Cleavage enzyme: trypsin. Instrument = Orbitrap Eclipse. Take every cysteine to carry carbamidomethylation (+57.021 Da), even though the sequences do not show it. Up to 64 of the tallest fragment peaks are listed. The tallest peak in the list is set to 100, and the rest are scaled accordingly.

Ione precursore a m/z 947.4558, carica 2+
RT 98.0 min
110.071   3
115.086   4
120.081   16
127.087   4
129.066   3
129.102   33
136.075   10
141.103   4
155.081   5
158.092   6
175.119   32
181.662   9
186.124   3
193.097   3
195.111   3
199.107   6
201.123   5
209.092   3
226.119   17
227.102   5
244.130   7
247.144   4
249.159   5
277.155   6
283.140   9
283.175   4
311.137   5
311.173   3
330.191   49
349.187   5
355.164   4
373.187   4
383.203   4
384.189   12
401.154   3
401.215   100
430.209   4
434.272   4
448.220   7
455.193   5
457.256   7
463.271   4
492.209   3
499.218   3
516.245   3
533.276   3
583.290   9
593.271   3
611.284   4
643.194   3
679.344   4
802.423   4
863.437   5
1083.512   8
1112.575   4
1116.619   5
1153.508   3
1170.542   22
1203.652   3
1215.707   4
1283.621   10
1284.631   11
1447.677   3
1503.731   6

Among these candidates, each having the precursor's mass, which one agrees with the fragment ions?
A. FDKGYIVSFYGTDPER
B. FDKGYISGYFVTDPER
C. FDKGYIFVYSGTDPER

Chosen: B (FDKGYISGYFVTDPER).

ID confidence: 99%
Explained peaks:
120.081 → Imm-F
136.075 → Imm-Y
158.092 → y1-NH3
175.119 → y1
186.124 → internal KG
199.107 → internal PE-CO
201.123 → internal IS
209.092 → internal PE-H2O
227.102 → internal PE
244.130 → internal DK
247.144 → internal FV
249.159 → internal YI-CO
277.155 → internal YI
311.137 → internal YF
349.187 → internal KGY
373.187 → b3-H2O
383.203 → y3-H2O
384.189 → y3-NH3
401.215 → y3
430.209 → b4-H2O
448.220 → b4
455.193 → internal SGYF
499.218 → y4-NH3
516.245 → y4
583.290 → a5
593.271 → b5-H2O
611.284 → b5
863.437 → y7
1083.512 → y9
1153.508 → y10-NH3
1170.542 → y10
1283.621 → y11
1284.631 → y11 isotope
1503.731 → y13